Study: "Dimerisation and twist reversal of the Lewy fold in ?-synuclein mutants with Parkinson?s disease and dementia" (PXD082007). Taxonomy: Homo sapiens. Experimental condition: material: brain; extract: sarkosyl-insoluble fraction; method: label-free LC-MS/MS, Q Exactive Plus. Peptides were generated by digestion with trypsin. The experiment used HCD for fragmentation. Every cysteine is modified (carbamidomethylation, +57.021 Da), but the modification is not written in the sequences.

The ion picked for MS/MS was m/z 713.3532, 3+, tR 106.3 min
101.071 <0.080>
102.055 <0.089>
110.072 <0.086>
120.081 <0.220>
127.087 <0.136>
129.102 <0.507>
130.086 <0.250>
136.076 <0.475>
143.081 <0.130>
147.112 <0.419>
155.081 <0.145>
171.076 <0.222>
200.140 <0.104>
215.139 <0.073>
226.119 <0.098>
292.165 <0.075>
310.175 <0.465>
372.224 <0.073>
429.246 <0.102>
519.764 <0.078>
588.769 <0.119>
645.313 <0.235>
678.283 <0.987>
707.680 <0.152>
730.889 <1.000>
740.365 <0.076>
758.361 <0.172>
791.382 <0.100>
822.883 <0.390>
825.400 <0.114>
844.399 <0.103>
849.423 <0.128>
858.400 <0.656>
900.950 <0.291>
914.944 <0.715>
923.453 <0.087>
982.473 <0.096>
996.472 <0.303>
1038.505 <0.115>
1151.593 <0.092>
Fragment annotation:
y12++ 730.889
b5 678.283
b15++ 914.944
b14++ 858.400
y1-H2O 129.102
imm Y 136.076
y2 310.175
y1 147.112
b13++ 822.883
b16++ 996.472
y1-NH3 130.086
b10++ 645.313
b12++ 758.361
p-NH3+++ 707.680
b9++ 588.769
y16-H2O++ 982.473
imm E 102.055
imm Q 101.071
y2-H2O 292.165
Sequence: RDYQDVRNEIPEEALYK
Confidence: firm, 99%
Modifications: none
Elemental formula: C93H144N26O32
Precursor error: -2.9 ppm
Explained intensity: 74%
Bonds covered: 8 of 16
Protein match: Plasma membrane calcium-transporting ATPase 1 (ATP2B1, P20020)
Location: 558-574
Organism: Homo sapiens
Precursor neutral mass: 2137.038 Da
Order not shown by the fragments: R1-D5, V6-E9, P11-E12